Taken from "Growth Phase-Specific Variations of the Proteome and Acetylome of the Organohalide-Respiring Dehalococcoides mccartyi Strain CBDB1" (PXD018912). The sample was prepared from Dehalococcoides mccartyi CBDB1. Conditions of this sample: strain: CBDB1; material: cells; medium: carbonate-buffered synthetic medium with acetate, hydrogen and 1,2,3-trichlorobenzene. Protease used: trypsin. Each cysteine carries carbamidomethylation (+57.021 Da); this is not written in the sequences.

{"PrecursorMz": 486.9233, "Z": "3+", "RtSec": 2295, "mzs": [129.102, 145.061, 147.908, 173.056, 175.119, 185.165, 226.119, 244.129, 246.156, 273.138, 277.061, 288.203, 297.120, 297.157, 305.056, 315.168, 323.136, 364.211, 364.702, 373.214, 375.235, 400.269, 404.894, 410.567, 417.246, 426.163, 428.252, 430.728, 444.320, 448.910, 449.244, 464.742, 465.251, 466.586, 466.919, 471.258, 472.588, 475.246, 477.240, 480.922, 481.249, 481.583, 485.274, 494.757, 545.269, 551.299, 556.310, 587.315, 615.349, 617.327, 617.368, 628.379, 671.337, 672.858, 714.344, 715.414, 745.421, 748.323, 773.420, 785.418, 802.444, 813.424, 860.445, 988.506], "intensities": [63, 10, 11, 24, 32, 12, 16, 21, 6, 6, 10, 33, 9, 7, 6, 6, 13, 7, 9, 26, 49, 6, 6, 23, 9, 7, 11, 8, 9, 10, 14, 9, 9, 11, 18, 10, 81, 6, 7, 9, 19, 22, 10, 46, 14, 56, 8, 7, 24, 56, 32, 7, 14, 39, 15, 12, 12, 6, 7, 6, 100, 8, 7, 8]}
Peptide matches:
1) (+43.01)-ADKLGADKEAELR [fair]
Ion assignments: {"175.119": "y1", "288.203": "y2", "315.168": "int(ADK)", "364.211": "y6-H2O 2+", "364.702": "y6-NH3 2+", "373.214": "y6 2+", "410.567": "y11 3+", "417.246": "y3", "430.728": "y7 2+", "448.910": "y12 3+", "449.244": "y12 3+ M+1", "471.258": "b4", "477.240": "b9-H2O 2+", "480.922": "precursor-H2O 3+", "481.249": "precursor-NH3 3+", "481.583": "precursor-NH3 3+ M+1", "494.757": "y9 2+", "551.299": "y10 2+", "615.349": "y11 2+", "617.327": "y5", "672.858": "y12 2+", "714.344": "b7", "745.421": "y6", "860.445": "y7", "988.506": "y9"}